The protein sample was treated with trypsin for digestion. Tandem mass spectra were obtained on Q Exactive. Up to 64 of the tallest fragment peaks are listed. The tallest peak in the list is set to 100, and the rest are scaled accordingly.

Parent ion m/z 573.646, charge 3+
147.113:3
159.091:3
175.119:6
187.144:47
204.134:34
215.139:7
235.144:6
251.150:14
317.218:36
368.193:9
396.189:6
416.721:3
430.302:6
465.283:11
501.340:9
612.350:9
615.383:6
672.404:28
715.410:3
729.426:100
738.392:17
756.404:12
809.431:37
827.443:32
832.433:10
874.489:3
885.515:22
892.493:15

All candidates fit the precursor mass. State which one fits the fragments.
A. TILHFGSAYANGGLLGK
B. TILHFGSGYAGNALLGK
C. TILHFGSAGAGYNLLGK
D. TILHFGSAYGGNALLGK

The answer is D.

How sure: high, 99%
Peak labels: y1 = 147.113; a2 = 187.144; y2 = 204.134; b2 = 215.139; internal LH = 251.150; y3 = 317.218; y4 = 430.302; b4 = 465.283; y5 = 501.340; b5 = 612.350; y6 = 615.383; y7 = 672.404; y8 = 729.426; b7-H2O = 738.392; b7 = 756.404; b8 = 827.443; y9 = 892.493